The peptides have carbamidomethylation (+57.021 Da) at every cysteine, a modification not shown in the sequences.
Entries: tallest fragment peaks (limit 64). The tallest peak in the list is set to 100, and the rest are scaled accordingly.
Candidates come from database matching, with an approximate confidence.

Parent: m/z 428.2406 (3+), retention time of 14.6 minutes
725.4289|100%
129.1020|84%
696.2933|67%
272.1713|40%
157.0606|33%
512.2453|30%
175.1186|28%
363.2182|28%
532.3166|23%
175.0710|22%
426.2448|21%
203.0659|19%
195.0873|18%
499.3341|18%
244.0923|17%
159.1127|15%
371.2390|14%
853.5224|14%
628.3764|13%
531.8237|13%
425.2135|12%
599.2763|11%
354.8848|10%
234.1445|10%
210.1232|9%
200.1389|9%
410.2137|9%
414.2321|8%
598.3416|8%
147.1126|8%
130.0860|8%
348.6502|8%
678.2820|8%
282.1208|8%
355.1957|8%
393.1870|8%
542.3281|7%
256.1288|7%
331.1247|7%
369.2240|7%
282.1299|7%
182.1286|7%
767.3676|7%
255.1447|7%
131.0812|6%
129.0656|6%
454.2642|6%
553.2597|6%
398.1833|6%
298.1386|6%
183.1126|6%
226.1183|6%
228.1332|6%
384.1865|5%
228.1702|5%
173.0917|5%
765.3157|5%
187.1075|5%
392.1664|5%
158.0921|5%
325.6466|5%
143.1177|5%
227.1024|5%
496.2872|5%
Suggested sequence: SDQVKPEKVPR (prob. 99%)
PTMs: none; Theoretical neutral mass: 1281.7041 Da; Share of listed intensity explained: 45%; Cleavages seen: 10 of 10; Protein match: E3 ubiquitin-protein ligase Praja-1 (PJA1, Q8NG27); Location: 330-340; Protein's organism: Homo sapiens; Residues whose order the peaks leave open: none
Peak assignments: y1-17 (158.0921), a2 (175.0710), y1 (175.1186), int. QV-28 (200.1389), b2 (203.0659), int. PE (227.1024), int. QV (228.1332), int. VK (228.1702), int. DQ (244.0923), y2-17 (255.1447), y2 (272.1713), b3 (331.1247), int. KPE (355.1957), y6^2+ (363.2182), y3 (371.2390), int. VKPE (454.2642), y4 (499.3341), y9-18^2+ (531.8237), y9-17^2+ (532.3166), y10^2+ (598.3416), y5 (628.3764), y6 (725.4289), y7 (853.5224)

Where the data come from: Sample from Homo sapiens. Sample conditions: clinical group: histologically normal; time: fetal; material: gut; extract: basic reversed-phase peptide fractionation; method: basic reversed-phase fractionation, LTQ Orbitrap Elite; fraction: 07. The protease here was trypsin. Fragmentation = HCD.